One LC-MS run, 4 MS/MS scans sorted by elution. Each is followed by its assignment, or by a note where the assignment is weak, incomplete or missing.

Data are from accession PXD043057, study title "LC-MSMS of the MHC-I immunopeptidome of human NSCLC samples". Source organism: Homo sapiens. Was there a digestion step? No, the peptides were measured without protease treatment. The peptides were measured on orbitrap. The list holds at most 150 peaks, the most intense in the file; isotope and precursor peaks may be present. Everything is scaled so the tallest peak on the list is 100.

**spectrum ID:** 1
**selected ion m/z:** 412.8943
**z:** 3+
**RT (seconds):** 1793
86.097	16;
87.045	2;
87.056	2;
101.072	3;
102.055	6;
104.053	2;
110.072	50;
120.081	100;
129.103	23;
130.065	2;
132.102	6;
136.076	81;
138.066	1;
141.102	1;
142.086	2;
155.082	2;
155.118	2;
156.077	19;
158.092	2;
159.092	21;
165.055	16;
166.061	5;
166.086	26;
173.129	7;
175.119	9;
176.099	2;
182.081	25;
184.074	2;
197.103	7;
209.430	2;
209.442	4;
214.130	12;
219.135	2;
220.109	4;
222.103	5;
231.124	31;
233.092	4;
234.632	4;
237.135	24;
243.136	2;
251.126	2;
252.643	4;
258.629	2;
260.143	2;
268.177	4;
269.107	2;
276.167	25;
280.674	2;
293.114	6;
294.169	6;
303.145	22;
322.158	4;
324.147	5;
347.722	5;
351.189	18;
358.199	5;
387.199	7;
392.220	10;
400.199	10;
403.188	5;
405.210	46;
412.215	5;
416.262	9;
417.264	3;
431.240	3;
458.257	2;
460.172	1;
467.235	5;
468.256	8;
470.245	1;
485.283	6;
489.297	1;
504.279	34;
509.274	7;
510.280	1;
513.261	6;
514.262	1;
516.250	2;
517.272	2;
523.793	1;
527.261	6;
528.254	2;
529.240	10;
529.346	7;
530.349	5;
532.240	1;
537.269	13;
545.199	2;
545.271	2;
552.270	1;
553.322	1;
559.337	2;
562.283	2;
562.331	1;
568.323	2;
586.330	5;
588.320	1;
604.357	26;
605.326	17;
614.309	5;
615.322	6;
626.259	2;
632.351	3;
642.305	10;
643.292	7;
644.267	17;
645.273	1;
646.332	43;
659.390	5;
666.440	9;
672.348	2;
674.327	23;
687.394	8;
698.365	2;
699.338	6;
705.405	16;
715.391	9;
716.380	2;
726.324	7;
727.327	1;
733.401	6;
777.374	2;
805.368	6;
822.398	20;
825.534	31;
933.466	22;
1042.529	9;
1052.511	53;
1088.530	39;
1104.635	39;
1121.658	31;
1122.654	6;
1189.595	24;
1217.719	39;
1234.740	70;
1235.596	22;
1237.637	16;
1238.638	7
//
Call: KRAEFTVETR
Estimated confidence: 98%
Calculated monoisotopic mass: 1235.6622 Da; Error: -0.9 ppm; Intensity explained: 22%
Annotation: 120.08: Imm-F, 405.21: y3, 504.28: y4, 604.36: a5, 276.17: y2, 605.33: y5, 705.41: a6, 715.39: b6-H2O, 175.12: y1, 468.26: b4-NH3, 387.20: y3-H2O, 615.32: b5-NH3, 485.28: b4, 102.06: Imm-E, 733.40: b6, 358.20: b6-H2O++, 268.18: b2-NH3, 234.63: b4-NH3++, 252.64: y4++, 632.35: b5, 158.09: y1-NH3, 716.38: b6-NH3
Likely co-fragmented peptide: GRHWHMKHF (3+), giving 166.09: y1, 214.13: b2, 303.15: y2, 351.19: b3, 431.24: y3, 537.27: b4, 562.28: y4, 674.33: b5, 699.34: y5, 805.37: b6, 933.47: b7

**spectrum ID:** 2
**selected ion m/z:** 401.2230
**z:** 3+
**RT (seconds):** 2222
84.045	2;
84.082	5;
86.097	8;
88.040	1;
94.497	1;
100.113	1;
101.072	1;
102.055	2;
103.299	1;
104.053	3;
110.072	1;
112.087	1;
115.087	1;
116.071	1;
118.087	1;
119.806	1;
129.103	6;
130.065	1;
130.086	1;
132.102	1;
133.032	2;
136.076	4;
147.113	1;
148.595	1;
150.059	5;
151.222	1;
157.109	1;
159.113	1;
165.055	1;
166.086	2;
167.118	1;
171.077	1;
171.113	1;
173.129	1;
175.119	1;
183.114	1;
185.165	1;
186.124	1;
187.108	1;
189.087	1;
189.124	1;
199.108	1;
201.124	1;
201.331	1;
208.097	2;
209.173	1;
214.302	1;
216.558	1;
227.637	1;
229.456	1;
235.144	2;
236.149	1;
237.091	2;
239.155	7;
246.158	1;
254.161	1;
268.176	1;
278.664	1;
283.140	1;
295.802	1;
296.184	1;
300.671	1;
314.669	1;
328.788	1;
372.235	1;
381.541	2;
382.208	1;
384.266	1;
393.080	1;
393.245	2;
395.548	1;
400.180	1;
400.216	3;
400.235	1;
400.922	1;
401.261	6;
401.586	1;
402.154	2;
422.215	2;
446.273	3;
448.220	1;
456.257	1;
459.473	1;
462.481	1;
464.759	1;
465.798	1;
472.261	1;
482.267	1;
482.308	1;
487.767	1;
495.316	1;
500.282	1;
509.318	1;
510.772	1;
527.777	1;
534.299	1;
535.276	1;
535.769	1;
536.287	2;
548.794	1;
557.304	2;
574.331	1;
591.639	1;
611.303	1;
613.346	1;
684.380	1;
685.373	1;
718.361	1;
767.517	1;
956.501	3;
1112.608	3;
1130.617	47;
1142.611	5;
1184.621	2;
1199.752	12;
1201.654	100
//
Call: RRWEQSLRA
Estimated confidence: 90%
Calculated monoisotopic mass: 1200.6476 Da; Error: -0.3 ppm; Intensity explained: 44%
Annotation: 1201.65: p, 86.10: Imm-L/I, 1112.61: b8, 956.50: b7, 446.27: y4, 84.05: Imm-E-H2O, 102.06: Imm-E, 422.22: b6++, 557.30: y5-NH3, 574.33: y5, 314.67: b4++, 482.27: b3-NH3, 395.55: p-NH3+++, 611.30: b4-NH3, 112.09: Imm-R-NH3, 157.11: b2++, 101.07: Imm-Q, 296.18: b2-NH3, 246.16: y2, 278.66: y5-H2O++, 148.60: b2-NH3++

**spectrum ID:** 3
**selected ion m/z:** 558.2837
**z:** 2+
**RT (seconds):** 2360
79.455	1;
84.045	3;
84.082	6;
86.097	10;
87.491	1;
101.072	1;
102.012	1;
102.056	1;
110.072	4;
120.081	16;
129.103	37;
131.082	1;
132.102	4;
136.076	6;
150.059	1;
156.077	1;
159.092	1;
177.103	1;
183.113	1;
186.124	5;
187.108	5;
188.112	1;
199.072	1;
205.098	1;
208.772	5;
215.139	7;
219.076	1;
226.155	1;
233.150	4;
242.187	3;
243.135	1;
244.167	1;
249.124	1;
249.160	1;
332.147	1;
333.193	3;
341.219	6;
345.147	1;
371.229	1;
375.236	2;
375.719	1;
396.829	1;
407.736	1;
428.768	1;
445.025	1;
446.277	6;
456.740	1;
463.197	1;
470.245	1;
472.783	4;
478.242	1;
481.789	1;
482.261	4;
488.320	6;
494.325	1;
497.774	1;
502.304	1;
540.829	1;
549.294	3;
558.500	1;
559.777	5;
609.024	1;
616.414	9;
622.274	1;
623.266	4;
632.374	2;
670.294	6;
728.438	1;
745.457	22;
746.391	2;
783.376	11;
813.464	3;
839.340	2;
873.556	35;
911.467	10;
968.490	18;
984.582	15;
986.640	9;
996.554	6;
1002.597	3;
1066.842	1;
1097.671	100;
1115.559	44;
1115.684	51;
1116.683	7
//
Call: unassigned

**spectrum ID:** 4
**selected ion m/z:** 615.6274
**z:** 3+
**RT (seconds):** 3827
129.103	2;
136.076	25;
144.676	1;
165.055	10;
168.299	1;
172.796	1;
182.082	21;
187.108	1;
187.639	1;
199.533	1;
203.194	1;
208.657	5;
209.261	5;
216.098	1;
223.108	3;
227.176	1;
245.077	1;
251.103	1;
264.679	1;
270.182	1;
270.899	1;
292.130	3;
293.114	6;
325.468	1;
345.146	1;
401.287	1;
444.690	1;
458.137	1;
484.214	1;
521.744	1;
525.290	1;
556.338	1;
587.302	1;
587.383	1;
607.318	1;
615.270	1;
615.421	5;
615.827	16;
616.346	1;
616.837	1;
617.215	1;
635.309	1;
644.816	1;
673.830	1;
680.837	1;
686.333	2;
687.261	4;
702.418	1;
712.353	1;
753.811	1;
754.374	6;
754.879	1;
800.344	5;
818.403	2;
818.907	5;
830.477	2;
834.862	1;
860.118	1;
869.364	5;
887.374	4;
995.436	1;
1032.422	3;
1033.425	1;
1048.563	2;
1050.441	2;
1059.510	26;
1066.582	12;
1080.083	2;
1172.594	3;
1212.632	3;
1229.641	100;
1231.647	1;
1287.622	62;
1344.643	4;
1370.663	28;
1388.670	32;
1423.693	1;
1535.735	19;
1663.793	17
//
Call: RRFNQNQDLDTFQY
Estimated confidence: 90%
Calculated monoisotopic mass: 1843.8602 Da; Error: +0.1 ppm; Intensity explained: 50%
Annotation: 1287.62: b10, 1388.67: b11, 1370.66: b11-H2O, 1059.51: b8, 136.08: Imm-Y, 182.08: y1, 1535.74: b12, 1663.79: b13, 293.11: y2-NH3, 292.13: y2-H2O, 1172.59: b9, 521.74: b8-NH3++, 635.31: b10-H2O++